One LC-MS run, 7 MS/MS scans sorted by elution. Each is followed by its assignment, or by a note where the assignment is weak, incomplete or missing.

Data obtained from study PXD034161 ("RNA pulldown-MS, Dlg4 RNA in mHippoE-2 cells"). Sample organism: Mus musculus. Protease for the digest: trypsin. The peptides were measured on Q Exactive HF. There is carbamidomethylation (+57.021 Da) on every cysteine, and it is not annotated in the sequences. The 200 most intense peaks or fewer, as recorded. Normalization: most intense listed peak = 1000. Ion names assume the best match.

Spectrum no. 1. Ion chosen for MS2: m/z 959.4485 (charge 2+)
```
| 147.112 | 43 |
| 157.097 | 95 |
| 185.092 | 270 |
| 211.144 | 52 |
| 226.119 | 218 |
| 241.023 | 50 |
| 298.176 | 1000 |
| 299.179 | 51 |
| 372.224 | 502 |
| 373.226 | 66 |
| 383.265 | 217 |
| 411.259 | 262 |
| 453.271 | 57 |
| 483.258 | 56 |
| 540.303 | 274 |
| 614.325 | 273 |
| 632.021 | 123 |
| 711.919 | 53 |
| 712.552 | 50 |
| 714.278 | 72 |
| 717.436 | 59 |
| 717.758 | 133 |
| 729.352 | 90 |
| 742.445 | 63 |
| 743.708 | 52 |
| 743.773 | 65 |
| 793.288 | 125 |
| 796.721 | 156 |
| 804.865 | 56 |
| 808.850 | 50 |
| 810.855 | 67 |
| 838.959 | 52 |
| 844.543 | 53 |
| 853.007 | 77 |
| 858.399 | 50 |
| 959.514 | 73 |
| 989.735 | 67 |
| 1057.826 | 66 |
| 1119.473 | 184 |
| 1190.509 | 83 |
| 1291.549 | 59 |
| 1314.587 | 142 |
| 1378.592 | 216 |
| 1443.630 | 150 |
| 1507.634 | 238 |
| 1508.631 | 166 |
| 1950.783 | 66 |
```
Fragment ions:
  147.112 y1 +K
  372.224 y3 +PQ
  614.325 y5 +NQ
  729.352 y6 +N[+0.9840]
  858.399 y7 +E
  1119.473 y9 +NM[+15.9949]
  1190.509 y10 +A
  1291.549 y11 +T
  1378.592 y12 +S
  1507.634 y13 +E
  810.855 y14 2+ +I
  185.092 b2 +SP
  298.176 b3 +L
  411.259 b4 +I
  540.303 b5 +E
  483.258 y4-NH3
  1314.587 y12-CH4SO
  1443.630 y13-CH4SO
  157.097 a2
  383.265 a4
  211.144 internal PL
  226.119 internal QP
  453.271 internal PLIE
  299.179 b3 isotope
  373.226 y3 isotope
  1508.631 y13 isotope
Putative peptide: SPLIESTANM[+15.9949]EN[+0.9840]NQPQK, probability 95%
Modifications: oxidation on M10 and deamidation on N12; Matched intensity: 76%; Cleavages seen: 12 of 16

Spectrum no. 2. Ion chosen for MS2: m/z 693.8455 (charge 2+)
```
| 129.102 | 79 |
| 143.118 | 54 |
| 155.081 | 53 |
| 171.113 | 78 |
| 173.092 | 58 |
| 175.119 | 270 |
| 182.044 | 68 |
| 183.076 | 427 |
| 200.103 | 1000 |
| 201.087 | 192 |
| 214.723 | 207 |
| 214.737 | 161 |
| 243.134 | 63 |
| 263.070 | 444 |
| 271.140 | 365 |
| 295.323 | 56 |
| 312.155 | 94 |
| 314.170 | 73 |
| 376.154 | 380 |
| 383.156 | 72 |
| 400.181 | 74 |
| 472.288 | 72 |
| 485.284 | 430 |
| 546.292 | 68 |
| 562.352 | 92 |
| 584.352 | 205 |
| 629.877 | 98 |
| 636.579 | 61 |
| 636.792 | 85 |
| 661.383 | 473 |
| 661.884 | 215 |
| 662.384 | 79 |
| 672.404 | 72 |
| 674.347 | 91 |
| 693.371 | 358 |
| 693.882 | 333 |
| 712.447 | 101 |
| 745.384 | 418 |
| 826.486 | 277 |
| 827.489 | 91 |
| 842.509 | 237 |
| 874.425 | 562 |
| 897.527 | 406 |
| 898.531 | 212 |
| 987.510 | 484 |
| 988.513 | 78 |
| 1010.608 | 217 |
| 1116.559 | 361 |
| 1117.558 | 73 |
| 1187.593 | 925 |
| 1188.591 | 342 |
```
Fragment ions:
  175.119 y1 +R
  546.292 y4 +ELQ[+0.9840]
  674.347 y5 +Q
  745.384 y6 +A
  874.425 y7 +E
  987.510 y8 +L
  1116.559 y9 +E
  1187.593 y10 +A
  200.103 b2 +AQ
  271.140 b3 +A
  400.181 b4 +E
  183.076 b2-NH3
  383.156 b4-NH3
  173.092 internal AE-CO
  201.087 internal AE
  243.134 internal EL
  314.170 internal AEL
  988.513 y8 isotope
  1117.558 y9 isotope
  1188.591 y10 isotope
Putative peptide: AQAELEAQELQ[+0.9840]R, probability 85%; AQAELEAQ[+0.9840]ELQR, probability 10%
Too few site-determining ions to place the modification firmly.
Modifications: deamidation on Q11; Matched intensity: 51%; Cleavages seen: 8 of 11

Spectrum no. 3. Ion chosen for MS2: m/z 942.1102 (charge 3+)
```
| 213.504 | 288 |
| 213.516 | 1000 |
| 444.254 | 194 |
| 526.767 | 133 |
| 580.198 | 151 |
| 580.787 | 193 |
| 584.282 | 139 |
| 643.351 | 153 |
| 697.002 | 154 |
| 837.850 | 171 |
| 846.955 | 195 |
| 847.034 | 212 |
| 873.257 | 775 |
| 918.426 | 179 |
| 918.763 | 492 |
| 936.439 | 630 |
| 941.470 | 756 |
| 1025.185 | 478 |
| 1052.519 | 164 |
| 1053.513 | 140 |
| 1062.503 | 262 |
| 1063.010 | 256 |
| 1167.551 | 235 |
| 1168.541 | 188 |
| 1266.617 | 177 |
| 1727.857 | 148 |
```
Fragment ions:
  444.254 y4
  643.351 y6 +AQ
  1052.519 y10
  526.767 y10 2+
  1167.551 y11 +N[+0.9840]
  584.282 y11 2+
  1266.617 y12 +V
  1062.503 y21 2+
  918.426 y27 3+
  936.439 prec-NH3 3+
  918.763 y27 3+ isotope
  1063.010 y21 2+ isotope
Putative peptide: APGPTYNPGSAESESLVN[+0.9840]GNHTAQPATR, probability 60%

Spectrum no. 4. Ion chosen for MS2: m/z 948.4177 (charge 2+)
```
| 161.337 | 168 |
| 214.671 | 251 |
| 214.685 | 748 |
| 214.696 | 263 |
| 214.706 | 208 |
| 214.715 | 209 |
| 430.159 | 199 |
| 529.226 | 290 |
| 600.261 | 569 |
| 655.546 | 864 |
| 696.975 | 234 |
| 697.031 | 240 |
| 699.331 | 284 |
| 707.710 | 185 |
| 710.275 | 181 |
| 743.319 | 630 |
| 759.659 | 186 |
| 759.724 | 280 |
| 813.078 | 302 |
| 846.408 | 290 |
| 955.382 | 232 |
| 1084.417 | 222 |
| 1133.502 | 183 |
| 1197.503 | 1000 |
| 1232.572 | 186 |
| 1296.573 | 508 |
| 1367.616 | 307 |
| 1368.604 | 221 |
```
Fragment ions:
  710.275 y6
  955.382 y9 +ASS
  1084.417 y10 +E
  1197.503 y11 +L
  1296.573 y12 +V
  1367.616 y13 +A
  430.159 b4
  529.226 b5 +V
  600.261 b6 +A
  699.331 b7 +V
  1133.502 y11-CH4SO
  1232.572 y12-CH4SO
Putative peptide: N[+0.9840]GQEVAVLEASSSEDM[+15.9949]GR, probability 85%
Modifications: deamidation on N1 and oxidation on M16; Matched intensity: 44%; Cleavages seen: 7 of 17

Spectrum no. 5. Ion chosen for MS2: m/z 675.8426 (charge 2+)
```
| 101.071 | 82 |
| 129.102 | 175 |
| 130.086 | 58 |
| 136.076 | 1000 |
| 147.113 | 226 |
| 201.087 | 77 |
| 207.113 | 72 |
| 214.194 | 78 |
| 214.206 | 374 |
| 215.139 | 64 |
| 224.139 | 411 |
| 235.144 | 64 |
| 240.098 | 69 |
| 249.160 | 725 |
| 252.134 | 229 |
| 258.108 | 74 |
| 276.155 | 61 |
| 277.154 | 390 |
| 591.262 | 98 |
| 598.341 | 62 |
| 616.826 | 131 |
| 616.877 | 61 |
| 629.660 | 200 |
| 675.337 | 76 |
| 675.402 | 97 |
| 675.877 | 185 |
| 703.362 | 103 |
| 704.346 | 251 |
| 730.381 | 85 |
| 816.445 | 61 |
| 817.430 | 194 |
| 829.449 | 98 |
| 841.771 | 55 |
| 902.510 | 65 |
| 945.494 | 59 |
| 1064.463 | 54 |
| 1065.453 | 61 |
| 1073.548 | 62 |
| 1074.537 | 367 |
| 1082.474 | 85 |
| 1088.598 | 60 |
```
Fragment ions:
  147.113 y1 +K
  276.155 y2 +E
  591.262 y5 +AEN[+0.9840]
  704.346 y6 +L
  817.430 y7 +I
  945.494 y8 +Q
  1074.537 y9 +E
  277.154 b2 +LY
  129.102 y1-H2O
  130.086 y1-NH3
  249.160 a2
  201.087 internal AE
  240.098 internal EQ-H2O
  258.108 internal EQ
  101.071 Q immonium
  136.076 Y immonium
Putative peptide: LYEQILAEN[+0.9840]EK, probability 95%
Modifications: deamidation on N9; Matched intensity: 57%; Cleavages seen: 7 of 10

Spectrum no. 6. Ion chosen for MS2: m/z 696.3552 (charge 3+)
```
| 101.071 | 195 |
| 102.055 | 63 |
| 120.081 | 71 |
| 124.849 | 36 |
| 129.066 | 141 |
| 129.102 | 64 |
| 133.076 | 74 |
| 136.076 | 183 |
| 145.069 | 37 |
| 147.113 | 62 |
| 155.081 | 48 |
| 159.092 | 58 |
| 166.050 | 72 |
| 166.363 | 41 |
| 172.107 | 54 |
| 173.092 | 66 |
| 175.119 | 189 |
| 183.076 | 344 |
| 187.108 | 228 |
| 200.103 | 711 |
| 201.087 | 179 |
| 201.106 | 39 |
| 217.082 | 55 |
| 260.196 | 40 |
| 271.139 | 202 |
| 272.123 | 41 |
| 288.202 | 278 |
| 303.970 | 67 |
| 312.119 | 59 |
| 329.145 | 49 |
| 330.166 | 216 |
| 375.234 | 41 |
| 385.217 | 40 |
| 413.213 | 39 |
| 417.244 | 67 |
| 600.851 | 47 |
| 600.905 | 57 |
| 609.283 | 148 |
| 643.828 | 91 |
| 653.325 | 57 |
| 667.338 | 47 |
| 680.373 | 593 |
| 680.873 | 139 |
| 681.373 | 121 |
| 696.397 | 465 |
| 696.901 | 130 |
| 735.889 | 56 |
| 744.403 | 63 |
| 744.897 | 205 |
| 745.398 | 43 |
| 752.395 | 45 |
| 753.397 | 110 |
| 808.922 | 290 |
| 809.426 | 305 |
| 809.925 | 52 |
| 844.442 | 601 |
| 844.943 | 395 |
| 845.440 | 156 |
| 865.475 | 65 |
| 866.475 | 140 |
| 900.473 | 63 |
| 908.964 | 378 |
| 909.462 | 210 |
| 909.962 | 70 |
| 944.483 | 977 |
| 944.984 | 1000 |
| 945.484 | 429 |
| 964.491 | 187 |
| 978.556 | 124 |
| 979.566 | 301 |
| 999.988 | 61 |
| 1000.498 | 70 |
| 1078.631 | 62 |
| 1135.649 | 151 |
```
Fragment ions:
  175.119 y1 +R
  288.202 y2 +L
  417.244 y3 +E
  680.373 y11 2+
  744.897 y12 2+ +Q[+0.9840]
  808.922 y13 2+ +Q
  844.442 y14 2+ +A
  908.964 y15 2+ +E
  944.483 y16 2+ +A
  200.103 b2 +AQ
  271.139 b3 +A
  735.889 y12-H2O 2+
  999.988 y17-NH3 2+
  183.076 b2-NH3
  172.107 a2
  173.092 internal AE-CO
  201.087 internal AE
  272.123 internal AEA
  329.145 internal QAE
  385.217 internal LRD
  101.071 Q immonium
  102.055 E immonium
  120.081 F immonium
  201.106 b2 isotope
  680.873 y11 2+ isotope
  681.373 y11 2+ 2nd isotope
  745.398 y12 2+ isotope
  809.426 y13 2+ isotope
  809.925 y13 2+ 2nd isotope
  844.943 y14 2+ isotope
  845.440 y14 2+ 2nd isotope
  909.462 y15 2+ isotope
  909.962 y15 2+ 2nd isotope
  944.984 y16 2+ isotope
  945.484 y16 2+ 2nd isotope
  1000.498 y17-NH3 2+ isotope
Putative peptide: AQAEAQQ[+0.9840]PVFNTLRDELR, probability 55%; AQAEAQ[+0.9840]QPVFNTLRDELR, probability 40%
Too few site-determining ions to place the modification firmly.

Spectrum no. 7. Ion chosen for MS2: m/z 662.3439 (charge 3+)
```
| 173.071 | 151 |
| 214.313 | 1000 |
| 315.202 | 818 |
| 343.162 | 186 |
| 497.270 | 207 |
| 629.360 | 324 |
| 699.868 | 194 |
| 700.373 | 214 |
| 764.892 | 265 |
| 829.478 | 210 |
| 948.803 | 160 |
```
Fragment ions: -
Putative peptide: no peptide assigned